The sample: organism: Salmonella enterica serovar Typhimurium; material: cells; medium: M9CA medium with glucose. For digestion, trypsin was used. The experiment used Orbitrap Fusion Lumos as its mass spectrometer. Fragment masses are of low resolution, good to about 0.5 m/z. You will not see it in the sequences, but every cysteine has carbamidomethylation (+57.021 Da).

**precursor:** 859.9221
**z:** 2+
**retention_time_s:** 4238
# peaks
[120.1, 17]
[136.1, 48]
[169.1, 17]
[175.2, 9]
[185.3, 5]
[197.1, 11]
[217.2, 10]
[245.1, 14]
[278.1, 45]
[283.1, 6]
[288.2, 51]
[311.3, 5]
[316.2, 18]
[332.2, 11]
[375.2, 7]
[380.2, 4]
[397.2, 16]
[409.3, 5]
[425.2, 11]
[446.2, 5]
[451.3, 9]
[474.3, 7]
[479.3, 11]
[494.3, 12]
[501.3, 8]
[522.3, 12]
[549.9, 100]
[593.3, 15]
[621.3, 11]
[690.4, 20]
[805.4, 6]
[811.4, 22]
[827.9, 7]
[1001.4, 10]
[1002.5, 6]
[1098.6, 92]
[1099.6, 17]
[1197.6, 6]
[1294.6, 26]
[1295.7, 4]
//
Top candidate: GGYFPVPPVDSAQ(deam)DIR (90%)
Elemental formula: C78H115N19O25
Monoisotopic mass: 1717.8312 Da
Error: -0.9 ppm
Intensity explained: 76%
Cleavages seen: 9 of 15
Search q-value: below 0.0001
Observed mass: 1717.830 Da
Fragment annotation: [(175.2, "y1"), (288.2, "y2"), (690.4, "y6"), (805.4, "y7"), (1001.4, "y9"), (501.3, "y9++"), (1098.6, "y10"), (549.9, "y10++"), (1197.6, "y11"), (1294.6, "y12"), (278.1, "b3"), (425.2, "b4"), (522.3, "b5"), (621.3, "b6"), (397.2, "a4"), (494.3, "a5"), (593.3, "a6"), (120.1, "immonium F"), (136.1, "immonium Y"), (1002.5, "y9 iso1"), (1099.6, "y10 iso1"), (1295.7, "y12 iso1")]